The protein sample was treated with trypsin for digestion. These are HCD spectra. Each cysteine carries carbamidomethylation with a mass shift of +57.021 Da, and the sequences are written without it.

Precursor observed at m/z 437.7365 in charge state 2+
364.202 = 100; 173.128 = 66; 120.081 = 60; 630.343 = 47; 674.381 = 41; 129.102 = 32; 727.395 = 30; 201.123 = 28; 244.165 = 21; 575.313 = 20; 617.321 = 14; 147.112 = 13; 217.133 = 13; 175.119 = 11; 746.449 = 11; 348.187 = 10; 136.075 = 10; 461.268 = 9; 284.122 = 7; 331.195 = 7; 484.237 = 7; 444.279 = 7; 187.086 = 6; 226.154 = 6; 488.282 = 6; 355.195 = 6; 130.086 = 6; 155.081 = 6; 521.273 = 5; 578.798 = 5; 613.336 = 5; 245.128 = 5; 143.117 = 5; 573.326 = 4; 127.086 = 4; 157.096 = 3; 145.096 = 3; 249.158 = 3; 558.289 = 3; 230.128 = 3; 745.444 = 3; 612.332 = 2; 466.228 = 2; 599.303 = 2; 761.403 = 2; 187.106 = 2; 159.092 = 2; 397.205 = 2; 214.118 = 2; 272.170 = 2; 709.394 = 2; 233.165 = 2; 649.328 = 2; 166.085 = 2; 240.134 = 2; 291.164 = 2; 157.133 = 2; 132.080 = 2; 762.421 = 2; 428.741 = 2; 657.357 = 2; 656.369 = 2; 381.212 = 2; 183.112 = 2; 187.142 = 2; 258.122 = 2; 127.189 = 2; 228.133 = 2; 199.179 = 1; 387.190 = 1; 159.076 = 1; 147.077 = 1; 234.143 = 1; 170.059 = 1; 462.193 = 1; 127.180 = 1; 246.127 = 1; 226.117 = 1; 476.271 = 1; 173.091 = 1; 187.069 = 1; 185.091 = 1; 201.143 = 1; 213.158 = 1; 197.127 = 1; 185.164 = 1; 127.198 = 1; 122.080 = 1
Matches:
  FPGELSPK, secure
Modifications: none
Elemental formula: C41H63N9O12
Precursor error: -1.3 ppm
Matched intensity: 67%
Bonds covered: 7 of 7
Order not shown by the fragments: none
Fragment annotation:
364.202  y7^2
173.128  internal LS-28
120.081  imm F
630.343  y6
129.102  y1-18
727.395  y7
201.123  internal LS
244.165  y2
147.112  y1
217.133  a2
284.122  internal PGE
331.195  y3
484.237  internal PGELS
444.279  y4
226.154  y2-18
355.195  y7-18^2
130.086  y1-17
155.081  internal PG
245.128  b2
573.326  y5
127.086  internal PG-28
157.096  internal SP-28
612.332  y6-18
397.205  internal PGEL
183.112  internal LS-18
159.076  internal GE-28
187.069  internal GE
185.091  internal SP